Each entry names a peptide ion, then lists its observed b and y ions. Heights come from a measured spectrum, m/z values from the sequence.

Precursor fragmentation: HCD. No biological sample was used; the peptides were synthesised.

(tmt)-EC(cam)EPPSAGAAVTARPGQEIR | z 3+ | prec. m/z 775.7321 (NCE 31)
(175.119, 220) "y1"
(288.203, 719) "y2"
(359.213, 150) "b1"
(428.243, 20) "y7++"
(463.762, 10) "y8++"
(514.286, 20) "y9++"
(519.243, 100) "b2"
(599.339, 20) "y11++"
(602.326, 10) "y5"
(634.857, 10) "y12++"
(648.286, 599) "b3"
(663.368, 20) "y13++"
(698.886, 30) "y14++"
(699.378, 270) "y6"
(742.402, 20) "y15++"
(745.339, 70) "b4"
(790.929, 90) "y16++"
(813.909, 200) "b14++"
(839.455, 999) "y17++"
(903.977, 80) "y18++"
(929.424, 30) "b6"
(954.975, 30) "b17++"
(983.992, 230) "y19++"
(1000.461, 40) "b7"
(1019.497, 889) "b18++"
(1027.564, 10) "y9"
(1057.482, 40) "b8"
(1076.039, 220) "b19++"
(1128.519, 50) "b9"
(1199.556, 60) "b10"
(1298.625, 20) "b11"

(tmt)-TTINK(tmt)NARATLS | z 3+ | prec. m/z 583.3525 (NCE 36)
(106.050, 103) "y1"
(219.134, 250) "y2"
(320.182, 29) "y3"
(331.218, 382) "b1"
(432.266, 558) "b2"
(508.829, 735) "b5++"
(545.350, 500) "b3"
(547.320, 118) "y5"
(565.850, 999) "b6++"
(601.369, 911) "b7++"
(602.354, 470) "y9++"
(618.357, 191) "y6"
(658.896, 426) "y10++"
(659.393, 441) "b4"
(679.419, 118) "b8++"
(709.420, 852) "y11++"
(714.938, 44) "b9++"
(732.400, 206) "y7"
(765.462, 397) "b10++"
(822.004, 59) "b11++"
(1089.658, 59) "y8"
(1203.701, 118) "y9"

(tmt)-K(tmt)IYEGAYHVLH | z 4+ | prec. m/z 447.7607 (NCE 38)
(156.077, 999) "y1"
(253.148, 280) "y4++"
(269.161, 330) "y2"
(294.218, 150) "b1++"
(334.679, 40) "y5++"
(350.760, 290) "b2++"
(368.229, 130) "y3"
(401.205, 30) "y10+++"
(432.291, 300) "b3++"
(474.271, 10) "b8+++"
(496.813, 360) "b4++"
(505.288, 70) "y4"
(525.323, 709) "b5++"
(560.842, 370) "b6++"
(587.428, 20) "b1"
(642.374, 130) "b7++"
(1049.640, 20) "b5"
(1120.677, 20) "b6"